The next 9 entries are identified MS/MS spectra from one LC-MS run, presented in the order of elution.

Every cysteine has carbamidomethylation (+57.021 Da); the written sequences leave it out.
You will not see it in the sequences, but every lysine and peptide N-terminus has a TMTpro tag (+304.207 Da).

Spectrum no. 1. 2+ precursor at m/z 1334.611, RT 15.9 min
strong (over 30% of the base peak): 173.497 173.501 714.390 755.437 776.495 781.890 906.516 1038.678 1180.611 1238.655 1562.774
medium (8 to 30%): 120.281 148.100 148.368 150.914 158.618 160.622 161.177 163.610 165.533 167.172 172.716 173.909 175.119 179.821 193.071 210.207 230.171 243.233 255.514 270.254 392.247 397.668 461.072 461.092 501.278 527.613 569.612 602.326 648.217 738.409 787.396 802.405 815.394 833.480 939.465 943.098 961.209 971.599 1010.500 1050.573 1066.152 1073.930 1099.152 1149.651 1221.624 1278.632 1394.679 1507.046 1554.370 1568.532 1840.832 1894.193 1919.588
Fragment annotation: {"175.12": "y1", "501.28": "y4", "602.33": "y5", "802.41": "y7", "939.47": "y8", "1010.50": "y9", "1394.68": "y12", "392.25": "b1", "815.39": "b4", "787.40": "a4"}
Proposed sequence: SEMYENSEQQQAHAETPTQR (0.90)

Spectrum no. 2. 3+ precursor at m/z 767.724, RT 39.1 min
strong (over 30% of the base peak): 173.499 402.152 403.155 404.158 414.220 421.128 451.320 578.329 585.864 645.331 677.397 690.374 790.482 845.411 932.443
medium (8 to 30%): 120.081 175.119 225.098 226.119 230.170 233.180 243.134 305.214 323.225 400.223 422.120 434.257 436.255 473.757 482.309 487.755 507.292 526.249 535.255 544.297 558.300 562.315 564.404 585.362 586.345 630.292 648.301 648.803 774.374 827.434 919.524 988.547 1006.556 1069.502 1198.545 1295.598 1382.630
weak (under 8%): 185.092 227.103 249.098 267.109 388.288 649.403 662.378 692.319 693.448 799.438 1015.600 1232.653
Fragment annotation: {"175.12": "y1", "558.30": "y5", "645.33": "y6", "774.37": "y7", "845.41": "y8", "932.44": "y9", "1069.50": "y10", "535.26": "y10²⁺", "1198.55": "y11", "1295.60": "y12", "648.30": "y12²⁺", "1382.63": "y13", "436.26": "b1", "507.29": "b2", "578.33": "b3", "677.40": "b4", "790.48": "b5", "919.52": "b6", "1006.56": "b7", "1232.65": "b9", "526.25": "y10-H2O²⁺", "988.55": "b7-H2O", "649.40": "a4", "185.09": "int(SP)", "225.10": "int(HS)", "226.12": "int(PQ)", "227.10": "int(PE)", "243.13": "int(LE)", "249.10": "int(EH-H2O)", "267.11": "int(EH)", "305.21": "tag ion", "648.80": "y12²⁺ M+1"}
Proposed sequence: MAAVLESPEHSAESPQASR (0.99)

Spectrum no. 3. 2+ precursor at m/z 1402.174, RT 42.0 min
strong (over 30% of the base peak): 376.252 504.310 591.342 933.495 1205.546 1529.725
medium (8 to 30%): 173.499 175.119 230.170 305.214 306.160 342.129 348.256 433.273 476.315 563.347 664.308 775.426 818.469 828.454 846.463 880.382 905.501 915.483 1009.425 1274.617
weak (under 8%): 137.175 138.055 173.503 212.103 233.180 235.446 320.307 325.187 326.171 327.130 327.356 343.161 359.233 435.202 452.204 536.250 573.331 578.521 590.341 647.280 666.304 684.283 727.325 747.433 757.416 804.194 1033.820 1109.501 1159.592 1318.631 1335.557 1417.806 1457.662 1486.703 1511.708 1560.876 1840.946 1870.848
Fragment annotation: {"175.12": "y1", "306.16": "y2", "435.20": "y3", "536.25": "y4", "664.31": "y5", "880.38": "y7", "1009.43": "y8", "1205.55": "y10", "1318.63": "y11", "1529.73": "y13", "1870.85": "y16", "376.25": "b1", "433.27": "b2", "504.31": "b3", "591.34": "b4", "775.43": "b6", "846.46": "b7", "933.50": "b8", "1159.59": "b10", "1274.62": "b11", "647.28": "y5-NH3", "1511.71": "y13-H2O", "573.33": "b4-H2O", "757.42": "b6-H2O", "828.45": "b7-H2O", "915.48": "b8-H2O", "348.26": "a1", "476.32": "a3", "563.35": "a4", "747.43": "a6", "818.47": "a7", "905.50": "a8", "212.10": "int(PN)", "325.19": "int(PNL)", "326.17": "int(PVE)", "327.13": "int(DPN)", "342.13": "int(PED)", "343.16": "int(ASPS)", "305.21": "tag ion"}
Proposed sequence: AGASPSASPEDPNLPVESEQTEMR (0.99)

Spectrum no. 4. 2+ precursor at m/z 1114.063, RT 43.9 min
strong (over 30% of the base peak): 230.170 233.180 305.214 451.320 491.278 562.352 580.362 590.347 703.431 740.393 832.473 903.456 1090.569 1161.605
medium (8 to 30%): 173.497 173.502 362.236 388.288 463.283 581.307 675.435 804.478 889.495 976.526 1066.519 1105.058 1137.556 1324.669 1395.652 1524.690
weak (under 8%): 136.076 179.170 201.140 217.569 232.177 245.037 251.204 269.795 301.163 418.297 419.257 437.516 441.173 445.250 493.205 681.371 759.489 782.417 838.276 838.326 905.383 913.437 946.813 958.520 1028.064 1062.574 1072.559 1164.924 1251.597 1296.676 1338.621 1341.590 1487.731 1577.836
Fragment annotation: {"451.32": "y1", "580.36": "y2", "740.39": "y3", "903.46": "y4", "1066.52": "y5", "1137.56": "y6", "1251.60": "y7", "1338.62": "y8", "1395.65": "y9", "1524.69": "y10", "362.24": "b1", "491.28": "b2", "590.35": "b3", "703.43": "b4", "832.47": "b5", "889.50": "b6", "976.53": "b7", "1090.57": "b8", "1161.61": "b9", "1324.67": "b10", "1487.73": "b11", "958.52": "b7-H2O", "1072.56": "b8-H2O", "463.28": "a2", "562.35": "a3", "675.44": "a4", "804.48": "a5", "1062.57": "a8", "1296.68": "a10", "1105.06": "prec-H2O²⁺", "136.08": "imm Y", "305.21": "tag ion"}
Proposed sequence: GEVLEGSNAYYCEK (0.99)

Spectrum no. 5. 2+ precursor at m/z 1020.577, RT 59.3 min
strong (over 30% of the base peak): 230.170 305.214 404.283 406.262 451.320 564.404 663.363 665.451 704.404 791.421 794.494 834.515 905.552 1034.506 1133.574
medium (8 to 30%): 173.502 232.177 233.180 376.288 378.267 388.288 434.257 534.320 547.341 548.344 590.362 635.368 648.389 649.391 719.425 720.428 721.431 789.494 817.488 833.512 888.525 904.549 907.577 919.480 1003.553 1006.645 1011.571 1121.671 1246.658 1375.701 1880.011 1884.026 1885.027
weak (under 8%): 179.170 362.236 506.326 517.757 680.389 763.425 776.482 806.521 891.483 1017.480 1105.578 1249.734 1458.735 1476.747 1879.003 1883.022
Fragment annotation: {"451.32": "y1", "564.40": "y2", "665.45": "y3", "794.49": "y4", "907.58": "y5", "1006.65": "y6", "1121.67": "y7", "1249.73": "y8", "406.26": "b1", "534.32": "b2", "663.36": "b3", "791.42": "b4", "919.48": "b5", "1034.51": "b6", "1133.57": "b7", "1246.66": "b8", "1375.70": "b9", "1476.75": "b10", "776.48": "y4-H2O", "680.39": "y9-H2O²⁺", "1017.48": "b6-NH3", "1458.74": "b10-H2O", "378.27": "a1", "506.33": "a2", "635.37": "a3", "763.43": "a4", "891.48": "a5", "1105.58": "a7", "1011.57": "prec-H2O²⁺", "305.21": "tag ion"}
Proposed sequence: TQEQQDVLETLK (0.99)

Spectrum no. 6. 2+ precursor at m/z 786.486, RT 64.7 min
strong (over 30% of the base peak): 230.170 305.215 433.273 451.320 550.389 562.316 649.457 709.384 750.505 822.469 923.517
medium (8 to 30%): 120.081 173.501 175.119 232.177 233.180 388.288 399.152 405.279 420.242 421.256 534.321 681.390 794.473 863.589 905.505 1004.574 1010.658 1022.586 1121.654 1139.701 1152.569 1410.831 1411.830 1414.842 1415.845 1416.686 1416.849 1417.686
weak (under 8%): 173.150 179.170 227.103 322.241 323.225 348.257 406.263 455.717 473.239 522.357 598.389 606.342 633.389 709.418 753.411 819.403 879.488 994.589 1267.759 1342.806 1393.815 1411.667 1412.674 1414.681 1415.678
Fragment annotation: {"451.32": "y1", "550.39": "y2", "649.46": "y3", "750.51": "y4", "863.59": "y5", "1010.66": "y6", "1139.70": "y7", "433.27": "b1", "562.32": "b2", "709.38": "b3", "822.47": "b4", "923.52": "b5", "1022.59": "b6", "1121.65": "b7", "905.51": "b5-H2O", "1004.57": "b6-H2O", "405.28": "a1", "534.32": "a2", "681.39": "a3", "794.47": "a4", "994.59": "a6", "120.08": "imm F", "305.22": "tag ion"}
Proposed sequence: QEFLTVVK (0.99)

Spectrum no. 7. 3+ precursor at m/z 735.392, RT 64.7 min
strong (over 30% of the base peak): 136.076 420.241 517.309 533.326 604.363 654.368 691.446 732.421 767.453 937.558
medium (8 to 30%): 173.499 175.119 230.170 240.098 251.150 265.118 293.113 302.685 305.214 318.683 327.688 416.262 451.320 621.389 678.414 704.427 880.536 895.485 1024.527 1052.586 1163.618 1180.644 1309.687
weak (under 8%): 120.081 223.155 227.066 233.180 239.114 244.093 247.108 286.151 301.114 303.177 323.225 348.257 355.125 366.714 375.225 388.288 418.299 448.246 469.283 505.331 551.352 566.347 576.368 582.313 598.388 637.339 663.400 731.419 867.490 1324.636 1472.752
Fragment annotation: {"175.12": "y1", "303.18": "y2", "416.26": "y3", "517.31": "y4", "654.37": "y5", "327.69": "y5²⁺", "767.45": "y6", "880.54": "y7", "937.56": "y8", "469.28": "y8²⁺", "1052.59": "y9", "1180.64": "y10", "1309.69": "y11", "1472.75": "y12", "420.24": "b1", "533.33": "b2", "604.36": "b3", "732.42": "b4", "895.49": "b5", "1024.53": "b6", "1324.64": "b9", "286.15": "y2-NH3", "637.34": "y5-NH3", "318.68": "y5-H2O²⁺", "375.23": "y6-H2O²⁺", "1163.62": "y10-NH3", "582.31": "y10-NH3²⁺", "505.33": "a2", "576.37": "a3", "704.43": "a4", "867.49": "a5", "223.16": "int(LH-CO)", "239.11": "int(HT)", "244.09": "int(QD)", "251.15": "int(LH)", "265.12": "int(YE-CO)", "293.11": "int(YE)", "301.11": "int(QDG)", "136.08": "imm Y", "305.21": "tag ion"}
Proposed sequence: DIAQYEQDGILHTLQR (0.99)

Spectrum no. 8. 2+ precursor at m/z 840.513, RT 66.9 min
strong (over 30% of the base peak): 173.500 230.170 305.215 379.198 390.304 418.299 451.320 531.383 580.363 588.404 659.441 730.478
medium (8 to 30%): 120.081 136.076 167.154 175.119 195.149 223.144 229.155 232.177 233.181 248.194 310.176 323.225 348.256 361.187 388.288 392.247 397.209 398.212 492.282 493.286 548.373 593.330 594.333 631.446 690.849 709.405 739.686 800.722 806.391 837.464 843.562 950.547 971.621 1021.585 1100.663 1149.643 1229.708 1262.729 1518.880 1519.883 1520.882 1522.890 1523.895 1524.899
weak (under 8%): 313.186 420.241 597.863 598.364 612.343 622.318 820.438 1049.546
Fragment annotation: {"451.32": "y1", "580.36": "y2", "709.41": "y3", "837.46": "y4", "950.55": "y5", "1021.59": "y6", "1149.64": "y8", "1262.73": "y9", "418.30": "b1", "531.38": "b2", "588.40": "b3", "659.44": "b4", "730.48": "b5", "843.56": "b6", "971.62": "b7", "1100.66": "b8", "1229.71": "b9", "820.44": "y4-NH3", "390.30": "a1", "631.45": "a4", "313.19": "int(ALQ)", "305.22": "tag ion"}
Proposed sequence: LLGAALQEEK (0.99)

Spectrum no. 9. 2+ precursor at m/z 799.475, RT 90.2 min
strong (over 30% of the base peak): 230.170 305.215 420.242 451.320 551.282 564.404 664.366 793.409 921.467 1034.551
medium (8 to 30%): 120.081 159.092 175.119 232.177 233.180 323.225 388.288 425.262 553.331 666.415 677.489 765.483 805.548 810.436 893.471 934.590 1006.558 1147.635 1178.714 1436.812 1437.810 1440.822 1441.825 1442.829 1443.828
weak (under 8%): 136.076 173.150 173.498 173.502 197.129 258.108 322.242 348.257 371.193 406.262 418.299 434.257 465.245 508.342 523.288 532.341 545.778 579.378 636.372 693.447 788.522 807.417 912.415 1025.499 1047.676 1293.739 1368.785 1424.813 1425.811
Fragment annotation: {"451.32": "y1", "564.40": "y2", "677.49": "y3", "805.55": "y4", "934.59": "y5", "1047.68": "y6", "1178.71": "y7", "420.24": "b1", "551.28": "b2", "664.37": "b3", "793.41": "b4", "921.47": "b5", "1034.55": "b6", "1147.64": "b7", "788.52": "y4-NH3", "523.29": "a2", "636.37": "a3", "893.47": "a5", "1006.56": "a6", "258.11": "int(EQ)", "371.19": "int(LEQ)", "305.22": "tag ion"}
Proposed sequence: DMLEQLLK (0.99)

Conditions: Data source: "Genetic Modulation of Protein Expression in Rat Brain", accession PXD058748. The sample is from Rattus norvegicus. Sample conditions: material: whole brain. Peptides were produced with trypsin as the protease. Fragment spectra were generated by HCD and measured on Orbitrap Fusion.